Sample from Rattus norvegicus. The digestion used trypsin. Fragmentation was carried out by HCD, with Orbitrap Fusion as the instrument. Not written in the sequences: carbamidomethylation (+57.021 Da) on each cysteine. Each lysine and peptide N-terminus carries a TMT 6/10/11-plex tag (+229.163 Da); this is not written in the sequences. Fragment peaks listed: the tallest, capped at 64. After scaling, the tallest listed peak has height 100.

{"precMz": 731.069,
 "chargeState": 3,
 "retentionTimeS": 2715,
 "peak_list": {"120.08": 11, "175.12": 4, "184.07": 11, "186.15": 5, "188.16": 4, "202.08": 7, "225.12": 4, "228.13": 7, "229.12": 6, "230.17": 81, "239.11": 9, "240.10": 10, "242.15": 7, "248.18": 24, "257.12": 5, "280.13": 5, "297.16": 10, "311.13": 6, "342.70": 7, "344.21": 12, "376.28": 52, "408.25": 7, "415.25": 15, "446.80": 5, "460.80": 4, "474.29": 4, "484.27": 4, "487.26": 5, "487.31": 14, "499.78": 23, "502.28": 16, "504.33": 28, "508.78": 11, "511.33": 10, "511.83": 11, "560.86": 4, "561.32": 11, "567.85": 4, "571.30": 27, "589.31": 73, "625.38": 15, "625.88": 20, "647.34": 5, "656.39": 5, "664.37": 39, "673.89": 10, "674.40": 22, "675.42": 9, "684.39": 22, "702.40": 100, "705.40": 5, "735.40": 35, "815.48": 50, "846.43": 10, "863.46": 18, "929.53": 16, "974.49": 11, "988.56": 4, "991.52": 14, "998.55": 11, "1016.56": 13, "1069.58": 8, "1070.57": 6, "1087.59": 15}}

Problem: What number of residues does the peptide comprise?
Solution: The peptide has 16 residues.

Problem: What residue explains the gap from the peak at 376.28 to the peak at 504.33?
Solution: gap=128.05; residue=glutamine (Q); residue mass=128.06

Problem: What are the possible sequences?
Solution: NASSILNSAIQQACQK
Certainty: high

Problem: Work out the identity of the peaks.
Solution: 376.28: y1 +K, 504.33: y2 +Q, 664.37: y3 +C, 735.40: y4 +A, 863.46: y5 +Q, 991.52: y6 +Q, 344.21: b1 +N, 415.25: b2 +A, 502.28: b3 +S, 589.31: b4 +S, 702.40: b5 +I, 815.48: b6 +L, 929.53: b7 +N, 1016.56: b8 +S, 1087.59: b9 +A, 487.31: y2-NH3, 647.34: y3-NH3, 846.43: y5-NH3, 974.49: y6-NH3, 484.27: b3-H2O, 571.30: b4-H2O, 684.39: b5-H2O, 998.55: b8-H2O, 1069.58: b9-H2O, 1070.57: b9-NH3, 474.29: a3, 561.32: a4, 674.40: a5, 988.56: a8, 184.07: internal NS-H2O, 202.08: internal NS, 228.13: internal LN, 242.15: internal IQ, 257.12: internal QQ, 230.17: tag ion

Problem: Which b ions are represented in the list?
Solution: b1, b2, b3, b4, b5, b6, b7, b8 and b9.

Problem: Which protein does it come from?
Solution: A-kinase anchor protein SPHKAP (Sphkap, P0C6C0), residues 1136 to 1151.